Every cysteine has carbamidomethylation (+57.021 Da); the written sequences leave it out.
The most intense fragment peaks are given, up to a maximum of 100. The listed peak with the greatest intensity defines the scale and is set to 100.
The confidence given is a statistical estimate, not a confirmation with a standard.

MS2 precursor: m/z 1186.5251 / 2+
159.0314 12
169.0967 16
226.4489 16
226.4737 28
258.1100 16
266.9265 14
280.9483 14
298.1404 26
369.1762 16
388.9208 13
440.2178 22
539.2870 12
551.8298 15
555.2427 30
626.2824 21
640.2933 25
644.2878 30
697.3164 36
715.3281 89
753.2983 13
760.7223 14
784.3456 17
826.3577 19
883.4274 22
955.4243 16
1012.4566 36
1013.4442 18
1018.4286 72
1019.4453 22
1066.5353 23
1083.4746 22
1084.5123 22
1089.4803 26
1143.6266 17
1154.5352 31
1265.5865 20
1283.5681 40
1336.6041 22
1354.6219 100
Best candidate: KDEAAEAPAEAAEAPAEAADAASES (good, 90%)
Formula: C96H150N26O44 | Matched intensity: 68% | Neutral mass: 2371.036 Da | Stretches of unproven order: K1-E6, P8-A9, P15-S25
Matched peaks:
internal-AP: 169.0967
internal-AAD: 258.1100
internal-EAP: 298.1404
internal-AEAP: 369.1762
internal-PAEAA: 440.2178
internal-PAEAAD: 555.2427
b(6)-H2O: 626.2824
b(6): 644.2878
b(7)-H2O: 697.3164
b(7): 715.3281
b(9): 883.4274
b(10): 1012.4566
y(11): 1018.4286
b(11): 1083.4746
y(12): 1089.4803
b(12): 1154.5352
b(13)-H2O: 1265.5865
b(13): 1283.5681
b(14)-H2O: 1336.6041
b(14): 1354.6219

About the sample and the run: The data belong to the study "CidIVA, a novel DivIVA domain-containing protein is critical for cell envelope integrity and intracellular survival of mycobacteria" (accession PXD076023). The study examines the function of DivIVA-domain proteins of Mycobacterium smegmatis, here the interaction partners of Msm5083 in lipid biogenesis. Anti-FLAG immunoprecipitates from a strain expressing 3XFLAG-tagged Msm5083 and from a control strain carrying the empty 3XFLAG vector, both grown 12 h, were compared in four biological replicates each. Experimental condition: organism: Mycobacterium smegmatis; material: cell lysate immunoprecipitate; treatment: anti-FLAG pull-down; time: 12 h growth. Protease used: trypsin. MS instrument: orbitrap | fragmentation: HCD.